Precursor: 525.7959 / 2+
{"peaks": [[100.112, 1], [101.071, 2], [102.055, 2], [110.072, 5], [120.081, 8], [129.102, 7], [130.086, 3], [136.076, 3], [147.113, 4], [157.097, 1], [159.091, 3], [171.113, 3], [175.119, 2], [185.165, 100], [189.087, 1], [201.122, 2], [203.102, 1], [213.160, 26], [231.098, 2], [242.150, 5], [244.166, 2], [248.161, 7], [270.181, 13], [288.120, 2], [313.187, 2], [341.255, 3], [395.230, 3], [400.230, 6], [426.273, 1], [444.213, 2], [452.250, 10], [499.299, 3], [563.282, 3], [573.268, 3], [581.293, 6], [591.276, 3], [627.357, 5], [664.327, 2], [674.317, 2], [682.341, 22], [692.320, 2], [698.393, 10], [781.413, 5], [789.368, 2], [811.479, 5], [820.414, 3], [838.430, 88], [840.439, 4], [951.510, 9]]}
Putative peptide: VIGVTEGFTK
Confidence: very strong
Not ruled out: none found
Chemical formula: C48H79N11O15; Intensity explained: 81%; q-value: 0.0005; Neutral mass: 1049.577 Da; Termini: one end was not made by the enzyme; Order taken from the database: none
Assigned peaks:
| m/z | ion |
|---|---|
| 147.113 | y1 |
| 248.161 | y2 |
| 395.230 | y3 |
| 452.250 | y4 |
| 581.293 | y5 |
| 682.341 | y6 |
| 781.413 | y7 |
| 838.430 | y8 |
| 951.510 | y9 |
| 213.160 | b2 |
| 270.181 | b3 |
| 129.102 | y1-18 |
| 130.086 | y1-17 |
| 563.282 | y5-18 |
| 664.327 | y6-18 |
| 820.414 | y8-18 |
| 185.165 | a2 |
| 157.097 | int. GV |
| 171.113 | int. IG |
| 201.122 | int. VT |
| 203.102 | int. TE-28 |
| 231.098 | int. TE |
| 288.120 | int. TEG |
| 102.055 | E immonium |
| 120.081 | F immonium |

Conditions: The proteins had been digested by trypsin. Acquisition was done on Q Exactive.